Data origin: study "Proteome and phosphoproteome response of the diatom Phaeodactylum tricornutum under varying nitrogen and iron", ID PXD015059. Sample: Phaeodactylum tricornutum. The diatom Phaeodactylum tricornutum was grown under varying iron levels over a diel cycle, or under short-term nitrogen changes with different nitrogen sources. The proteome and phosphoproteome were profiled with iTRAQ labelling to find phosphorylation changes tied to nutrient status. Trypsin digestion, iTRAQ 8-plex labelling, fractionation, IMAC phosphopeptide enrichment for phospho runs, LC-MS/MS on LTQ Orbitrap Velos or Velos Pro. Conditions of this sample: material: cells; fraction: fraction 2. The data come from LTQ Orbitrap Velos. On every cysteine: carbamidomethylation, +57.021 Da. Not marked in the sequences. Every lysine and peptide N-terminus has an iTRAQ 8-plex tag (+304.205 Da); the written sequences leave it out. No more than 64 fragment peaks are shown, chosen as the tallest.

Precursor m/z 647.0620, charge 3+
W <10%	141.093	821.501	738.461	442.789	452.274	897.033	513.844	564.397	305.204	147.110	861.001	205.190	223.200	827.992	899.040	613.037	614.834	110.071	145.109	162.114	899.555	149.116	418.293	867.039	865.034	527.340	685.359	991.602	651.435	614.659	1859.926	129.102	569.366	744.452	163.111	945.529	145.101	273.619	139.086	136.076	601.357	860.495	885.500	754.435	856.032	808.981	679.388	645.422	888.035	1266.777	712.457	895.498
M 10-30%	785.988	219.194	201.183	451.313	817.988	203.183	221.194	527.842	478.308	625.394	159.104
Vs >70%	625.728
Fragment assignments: y1 = 451.313, y2 = 564.397, y3 = 651.435, y4 = 738.461, y5 = 885.500, y8^2 = 744.452, b1 = 452.274, b2^2 = 442.789, b3^2 = 478.308, b4^2 = 527.842, b5^2 = 601.357, y5-CH4SO = 821.501, y7-CH4SO = 991.602, y8-CH4SO^2 = 712.457, b7-H2O^2 = 679.388, precursor-CH4SO^3 = 625.728, cleaved tag = 305.204
Proposed peptide: FKAVM[Oxidation]SSLK
Reliability: near certain
Modifications: oxidation on M5
Theoretical neutral mass: 1938.1740 Da
Mass error: -5.1 ppm
Matched intensity: 40%
Bond coverage: 8 of 8